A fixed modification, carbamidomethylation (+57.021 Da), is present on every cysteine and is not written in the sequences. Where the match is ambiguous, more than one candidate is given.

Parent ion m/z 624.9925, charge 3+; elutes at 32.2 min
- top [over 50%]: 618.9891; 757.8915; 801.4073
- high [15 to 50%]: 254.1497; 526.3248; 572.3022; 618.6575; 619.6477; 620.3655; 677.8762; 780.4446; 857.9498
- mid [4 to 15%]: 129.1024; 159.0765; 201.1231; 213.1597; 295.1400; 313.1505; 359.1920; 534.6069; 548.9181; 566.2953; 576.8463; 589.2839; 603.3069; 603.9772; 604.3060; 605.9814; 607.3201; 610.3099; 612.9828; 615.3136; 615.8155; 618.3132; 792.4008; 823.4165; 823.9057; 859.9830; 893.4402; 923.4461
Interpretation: GTLSCDSTPRLATAPLGR
Confidence: 0.90
Formula: C77H133N25O27S; Share of listed intensity explained: 64%; Cleavages seen: 8 of 17; Measured neutral mass: 1871.956 Da; Residues the ladder does not order: P9-R18
Marked peaks:
y10(2+) 526.3248
y11(2+) 576.8463
y12(2+) 620.3655
y13(2+) 677.8762
y14(2+) 757.8915
y15(2+) 801.4073
y15(3+) 534.6069
y16(2+) 857.9498
y16(3+) 572.3022
y17(3+) 605.9814
b2 159.0765
b4 359.1920
y15-H2O(2+) 792.4008
b3-H2O 254.1497
p-H2O(3+) 618.9891
internal LS 201.1231

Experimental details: Sample details: run type: standard. The fragments were produced by HCD. These are synthetic peptides, not a digest.